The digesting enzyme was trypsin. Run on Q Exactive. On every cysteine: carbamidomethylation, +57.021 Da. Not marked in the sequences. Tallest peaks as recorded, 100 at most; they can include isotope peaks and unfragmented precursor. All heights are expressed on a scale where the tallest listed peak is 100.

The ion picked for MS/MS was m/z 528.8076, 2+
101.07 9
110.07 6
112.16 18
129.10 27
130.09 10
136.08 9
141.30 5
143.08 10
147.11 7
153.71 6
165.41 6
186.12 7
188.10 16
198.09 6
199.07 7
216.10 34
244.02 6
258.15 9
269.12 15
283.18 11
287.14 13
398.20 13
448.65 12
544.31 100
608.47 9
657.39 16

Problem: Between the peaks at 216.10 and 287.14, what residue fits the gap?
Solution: The separation is 71.04, consistent with alanine (A) at residue mass 71.04.

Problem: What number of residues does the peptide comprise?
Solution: The peptide is 10 residues long.

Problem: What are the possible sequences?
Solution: NTAILPGKDK (99%)

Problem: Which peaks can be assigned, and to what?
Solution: 129.10 = y1-H2O+, 130.09 = y1-NH3+, 147.11 = y1+, 186.12 = internal-GK, 188.10 = a2+, 198.09 = b2-H2O+, 199.07 = b2-NH3+, 216.10 = b2+, 269.12 = b3-H2O+, 283.18 = internal-PGK, 287.14 = b3+, 398.20 = internal-PGKD, 544.31 = y5+, 657.39 = y6+